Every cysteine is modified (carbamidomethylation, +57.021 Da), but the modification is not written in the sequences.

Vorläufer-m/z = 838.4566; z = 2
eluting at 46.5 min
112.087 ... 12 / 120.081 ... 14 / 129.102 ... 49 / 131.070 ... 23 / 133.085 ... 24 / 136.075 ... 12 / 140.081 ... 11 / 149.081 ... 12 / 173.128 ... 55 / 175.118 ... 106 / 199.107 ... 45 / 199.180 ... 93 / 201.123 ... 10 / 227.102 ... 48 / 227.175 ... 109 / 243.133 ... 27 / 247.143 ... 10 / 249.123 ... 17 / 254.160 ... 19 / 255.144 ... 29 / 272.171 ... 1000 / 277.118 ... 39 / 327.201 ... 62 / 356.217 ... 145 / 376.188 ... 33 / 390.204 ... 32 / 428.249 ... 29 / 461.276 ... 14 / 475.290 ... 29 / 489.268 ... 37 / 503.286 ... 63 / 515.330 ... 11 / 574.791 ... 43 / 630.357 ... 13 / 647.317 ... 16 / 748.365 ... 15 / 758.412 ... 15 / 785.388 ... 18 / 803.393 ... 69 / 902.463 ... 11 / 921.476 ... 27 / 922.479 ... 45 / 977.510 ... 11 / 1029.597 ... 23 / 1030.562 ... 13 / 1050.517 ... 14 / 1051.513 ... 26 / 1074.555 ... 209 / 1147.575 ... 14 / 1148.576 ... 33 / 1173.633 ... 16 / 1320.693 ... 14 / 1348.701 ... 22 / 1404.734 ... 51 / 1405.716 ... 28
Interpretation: IIEFVPTKTPYDPR
Estimated confidence: near certain
Mods: none
Mass error: +0.3 ppm
Organism: Homo sapiens
Annotation:
112.087 ... 12 <imm(R-NH3)> / 120.081 ... 14 <imm(F)> / 129.102 ... 49 <?> / 131.070 ... 23 <?> / 133.085 ... 24 <?> / 136.075 ... 12 <imm(Y)> / 140.081 ... 11 <?> / 149.081 ... 12 <?> / 173.128 ... 55 <?> / 175.118 ... 106 <y1> / 199.107 ... 45 <internal PT> / 199.180 ... 93 <a2> / 201.123 ... 10 <?> / 227.102 ... 48 <?> / 227.175 ... 109 <b2> / 243.133 ... 27 <internal IE> / 247.143 ... 10 <internal FV> / 249.123 ... 17 <internal EF-CO> / 254.160 ... 19 <y2-H2O> / 255.144 ... 29 <y2-NH3> / 272.171 ... 1000 <y2> / 277.118 ... 39 <internal EF> / 327.201 ... 62 <internal PTK> / 356.217 ... 145 <b3> / 376.188 ... 33 <internal EFV> / 390.204 ... 32 <internal IEF> / 428.249 ... 29 <internal PTKT> / 461.276 ... 14 <?> / 475.290 ... 29 <a4> / 489.268 ... 37 <internal IEFV> / 503.286 ... 63 <b4> / 515.330 ... 11 <?> / 574.791 ... 43 <?> / 630.357 ... 13 <?> / 647.317 ... 16 <y5> / 748.365 ... 15 <y6> / 758.412 ... 15 <?> / 785.388 ... 18 <?> / 803.393 ... 69 <?> / 902.463 ... 11 <?> / 921.476 ... 27 <?> / 922.479 ... 45 <?> / 977.510 ... 11 <y8> / 1029.597 ... 23 <b9> / 1030.562 ... 13 <?> / 1050.517 ... 14 <?> / 1051.513 ... 26 <?> / 1074.555 ... 209 <y9> / 1147.575 ... 14 <?> / 1148.576 ... 33 <?> / 1173.633 ... 16 <y10> / 1320.693 ... 14 <y11> / 1348.701 ... 22 <?> / 1404.734 ... 51 <b12> / 1405.716 ... 28 <?>

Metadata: The sample is from Homo sapiens. Sample details: material: cultured cells incubated with human plasma; treatment: human plasma and biotin (TurboID proximity labeling); extract: streptavidin pull-down of biotinylated proteins. Proteins were subjected to digestion with trypsin. For these measurements the instrument was Q Exactive and fragmentation was done by HCD.